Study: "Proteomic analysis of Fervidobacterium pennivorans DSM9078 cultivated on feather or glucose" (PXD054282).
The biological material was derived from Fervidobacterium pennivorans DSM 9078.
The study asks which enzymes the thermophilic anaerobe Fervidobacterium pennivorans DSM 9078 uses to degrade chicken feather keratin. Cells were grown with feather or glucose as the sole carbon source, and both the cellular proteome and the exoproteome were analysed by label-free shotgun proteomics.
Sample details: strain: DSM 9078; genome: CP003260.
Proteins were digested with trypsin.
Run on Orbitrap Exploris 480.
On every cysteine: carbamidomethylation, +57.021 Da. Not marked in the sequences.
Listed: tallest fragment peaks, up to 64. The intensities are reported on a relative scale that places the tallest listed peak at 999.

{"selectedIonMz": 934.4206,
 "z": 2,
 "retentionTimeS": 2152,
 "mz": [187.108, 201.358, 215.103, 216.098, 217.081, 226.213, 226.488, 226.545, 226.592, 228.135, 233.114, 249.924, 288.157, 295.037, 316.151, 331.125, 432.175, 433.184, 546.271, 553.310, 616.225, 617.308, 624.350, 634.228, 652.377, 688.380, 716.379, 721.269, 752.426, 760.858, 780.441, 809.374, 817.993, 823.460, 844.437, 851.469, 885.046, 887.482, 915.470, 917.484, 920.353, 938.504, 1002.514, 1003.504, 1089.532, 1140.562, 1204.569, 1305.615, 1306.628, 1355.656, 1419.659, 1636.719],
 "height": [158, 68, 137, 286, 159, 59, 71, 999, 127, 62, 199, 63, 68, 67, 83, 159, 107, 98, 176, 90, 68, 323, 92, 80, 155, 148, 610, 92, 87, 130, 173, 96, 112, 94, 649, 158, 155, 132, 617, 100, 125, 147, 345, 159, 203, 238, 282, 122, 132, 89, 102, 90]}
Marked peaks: y2-H2O (215.103) | internal TN (216.098) | internal DT (217.081) | internal VQ (228.135) | y2 (233.114) | internal TDV (316.151) | internal DTN (331.125) | internal DTNT (432.175) | b3 (433.184) | b4 (546.271) | b5-CH4SO (553.310) | b5 (617.308) | b6-CH4SO (652.377) | a6 (688.380) | b6 (716.379) | b14 2+ (760.858) | b7-CH4SO (780.441) | b15-H2O 2+ (809.374) | b7 (844.437) | a8 (887.482) | b8 (915.470) | b9-CH4SO (938.504) | b9 (1002.514) | b10 (1089.532) | b11-CH4SO (1140.562) | b11 (1204.569) | b12 (1305.615) | b12 13C (1306.628) | b13-CH4SO (1355.656) | b13 (1419.659)
Best match: M(ox)RELAVQASSDTNTDVD
Match confidence: 99%
Bond coverage: 13 of 16
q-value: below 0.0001
Source protein: Flagellin (Ferpe_1849, H9UEF6)
Position in protein: 90-106
Organism: Fervidobacterium pennivorans
Specificity: one end was not made by the enzyme
Residues whose order the peaks leave open: M1-E3, V16-D17